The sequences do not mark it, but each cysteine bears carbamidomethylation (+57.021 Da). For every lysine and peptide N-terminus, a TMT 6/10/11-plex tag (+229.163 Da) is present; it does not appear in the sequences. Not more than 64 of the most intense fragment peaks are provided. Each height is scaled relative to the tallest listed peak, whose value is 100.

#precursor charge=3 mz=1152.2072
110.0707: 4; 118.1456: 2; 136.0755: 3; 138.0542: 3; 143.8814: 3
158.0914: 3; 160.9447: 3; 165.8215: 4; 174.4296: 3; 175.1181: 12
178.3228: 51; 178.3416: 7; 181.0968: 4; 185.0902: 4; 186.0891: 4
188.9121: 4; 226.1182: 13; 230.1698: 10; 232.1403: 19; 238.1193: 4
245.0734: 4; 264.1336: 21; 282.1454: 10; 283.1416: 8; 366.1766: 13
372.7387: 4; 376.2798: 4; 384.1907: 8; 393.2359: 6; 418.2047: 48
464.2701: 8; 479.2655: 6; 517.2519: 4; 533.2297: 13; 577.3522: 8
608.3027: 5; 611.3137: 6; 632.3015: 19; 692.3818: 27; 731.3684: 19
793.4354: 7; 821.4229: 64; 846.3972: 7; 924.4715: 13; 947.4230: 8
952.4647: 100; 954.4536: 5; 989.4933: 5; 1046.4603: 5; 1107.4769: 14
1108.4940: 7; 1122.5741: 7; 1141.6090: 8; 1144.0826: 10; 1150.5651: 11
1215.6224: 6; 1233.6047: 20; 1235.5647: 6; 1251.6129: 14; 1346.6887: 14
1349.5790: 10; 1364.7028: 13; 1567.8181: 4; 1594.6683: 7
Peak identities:
175.1181	y_1 +R
232.1403	y_2 +G
181.0968	y_3^2 +E
418.2047	y_4 +G
533.2297	y_5 +D
632.3015	y_6 +V
731.3684	y_7 +V
846.3972	y_8 +D
1107.4769	y_10 +CT
1349.5790	y_12 +NQ
1594.6683	y_14 +NM
393.2359	b_1 +Y
464.2701	b_2 +A
577.3522	b_3 +L
692.3818	b_4 +D
821.4229	b_5 +E
952.4647	b_6 +M
1150.5651	b_8 +PT
1251.6129	b_9 +T
1364.7028	b_10 +L
158.0914	y_1-NH3
1233.6047	b_9-H2O
1346.6887	b_10-H2O
924.4715	a_6
1122.5741	a_8
186.0891	int(QG)
226.1182	int(PQ)
283.1416	int(PQG)
384.1907	int(PQGT)
611.3137	int(PQGTIN)
136.0755	immonium Y
230.1698	whole tag
Candidates:
  YALDEMPTTLPQGTINMNQCTDVVDGEGR, probability 99%
PTMs: only the fixed ones
Calculated mass: 3453.6053 Da
Precursor error: -1.6 ppm
Intensity explained: 69%
Taxon: Homo sapiens
Precursor neutral mass: 3453.600 Da

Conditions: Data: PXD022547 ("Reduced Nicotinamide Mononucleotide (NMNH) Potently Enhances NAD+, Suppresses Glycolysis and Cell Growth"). Organism: Homo sapiens. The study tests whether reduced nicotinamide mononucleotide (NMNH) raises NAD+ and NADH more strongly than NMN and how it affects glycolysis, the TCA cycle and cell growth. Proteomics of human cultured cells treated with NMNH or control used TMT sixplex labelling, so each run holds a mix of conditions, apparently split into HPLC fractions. Experimental condition: material: cultured cells. Proteins were digested with trypsin. Fragmentation: HCD; instrument: Orbitrap Fusion Lumos.